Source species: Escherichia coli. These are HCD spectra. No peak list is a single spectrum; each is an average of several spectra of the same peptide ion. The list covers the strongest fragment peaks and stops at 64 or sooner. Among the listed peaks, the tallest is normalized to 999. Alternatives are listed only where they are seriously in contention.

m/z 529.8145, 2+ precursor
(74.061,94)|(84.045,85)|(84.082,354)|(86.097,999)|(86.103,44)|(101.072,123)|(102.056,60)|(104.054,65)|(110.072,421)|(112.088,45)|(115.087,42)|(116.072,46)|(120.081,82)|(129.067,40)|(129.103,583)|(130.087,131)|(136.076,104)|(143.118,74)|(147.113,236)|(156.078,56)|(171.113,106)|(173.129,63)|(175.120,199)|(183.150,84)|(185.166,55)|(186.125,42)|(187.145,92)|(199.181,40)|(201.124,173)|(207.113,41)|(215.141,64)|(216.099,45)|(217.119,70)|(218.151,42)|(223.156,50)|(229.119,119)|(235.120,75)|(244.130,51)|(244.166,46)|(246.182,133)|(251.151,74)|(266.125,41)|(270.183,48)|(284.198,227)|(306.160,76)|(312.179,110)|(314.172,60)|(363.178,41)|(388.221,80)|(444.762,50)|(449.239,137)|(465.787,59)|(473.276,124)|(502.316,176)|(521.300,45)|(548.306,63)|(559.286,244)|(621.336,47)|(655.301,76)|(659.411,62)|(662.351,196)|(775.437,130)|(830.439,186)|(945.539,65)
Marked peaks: 175.120 y1 +R, 312.179 y2 +H, 449.239 y3 +H, 548.306 y4 +V, 662.351 y5 +N, 775.437 y6 +L, 388.221 y6++, 444.762 y7++ +L, 945.539 y8 +G, 473.276 y8++, 171.113 b2 +IG, 284.198 b3 +L, 143.118 a2, 521.300 prec-NH3++, 86.097 immonium L/I, 110.072 immonium H, 112.088 immonium R-NH3
Top candidate: IGLLNVHHR
Conf.: very high, 99%
Elemental formula: C47H79N17O11
From protein: Sensor histidine kinase YpdA (ypdA, P0AA93)